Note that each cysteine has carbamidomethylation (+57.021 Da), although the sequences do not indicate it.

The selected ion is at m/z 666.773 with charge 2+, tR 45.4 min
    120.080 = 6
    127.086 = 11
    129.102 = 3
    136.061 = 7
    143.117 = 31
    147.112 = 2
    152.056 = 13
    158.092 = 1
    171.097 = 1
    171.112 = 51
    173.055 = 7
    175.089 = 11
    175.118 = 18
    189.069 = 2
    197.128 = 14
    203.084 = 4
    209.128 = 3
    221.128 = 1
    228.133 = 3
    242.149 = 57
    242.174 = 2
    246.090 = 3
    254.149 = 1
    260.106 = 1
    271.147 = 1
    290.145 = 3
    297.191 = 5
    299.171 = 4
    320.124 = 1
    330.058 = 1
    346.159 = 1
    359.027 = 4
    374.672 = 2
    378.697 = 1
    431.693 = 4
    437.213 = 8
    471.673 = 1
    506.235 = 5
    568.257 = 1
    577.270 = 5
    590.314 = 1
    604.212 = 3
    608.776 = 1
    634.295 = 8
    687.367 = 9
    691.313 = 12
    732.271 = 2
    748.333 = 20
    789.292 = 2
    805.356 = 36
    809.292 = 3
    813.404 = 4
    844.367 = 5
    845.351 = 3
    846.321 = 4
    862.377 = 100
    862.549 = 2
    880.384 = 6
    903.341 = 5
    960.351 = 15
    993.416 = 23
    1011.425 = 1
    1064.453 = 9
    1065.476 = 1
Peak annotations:
| m/z | ion |
|---|---|
| 120.080 | immonium F |
| 143.117 | a(2) |
| 158.092 | y(1)-NH3 |
| 171.112 | b(2) |
| 175.089 | int. AM-CO |
| 175.118 | y(1) |
| 189.069 | int. MG |
| 203.084 | int. AM |
| 242.149 | b(3) |
| 246.090 | int. MGG |
| 260.106 | int. AMG |
| 290.145 | y(2) |
| 346.159 | y(7)-H3PO4++ |
| 374.672 | y(8)-H3PO4++ |
| 431.693 | y(10)-H3PO4++ |
| 437.213 | y(3) |
| 471.673 | y(10)-H2O++ |
| 506.235 | y(4)-H3PO4 |
| 577.270 | y(5)-H3PO4 |
| 604.212 | y(4) |
| 634.295 | y(6)-H3PO4 |
| 691.313 | y(7)-H3PO4 |
| 732.271 | y(6) |
| 748.333 | y(8)-H3PO4 |
| 789.292 | y(7) |
| 805.356 | y(9)-H3PO4 |
| 846.321 | y(8) |
| 862.377 | y(10)-H3PO4 |
| 903.341 | y(9) |
| 960.351 | y(10) |
| 993.416 | y(11)-H3PO4 |
| 1064.453 | y(12)-H3PO4 |
Candidates, best first: {"GLAMGGGGGAS(ph)FDR": 0.99}
Modifications: phosphorylation on S11
Formula: C51H82N17O21PS
Matched intensity: 78%
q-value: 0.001
Protein's organism: Homo sapiens
Observed mass: 1331.531 Da
Residues the ladder does not order: G1-L2, G9-A10

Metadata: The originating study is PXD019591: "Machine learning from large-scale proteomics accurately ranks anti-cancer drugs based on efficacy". Material from Homo sapiens was analysed. Sample conditions: material: cancer cell line. Peptides were generated by digestion with trypsin. Fragmentation by HCD; spectra measured on Q Exactive Plus.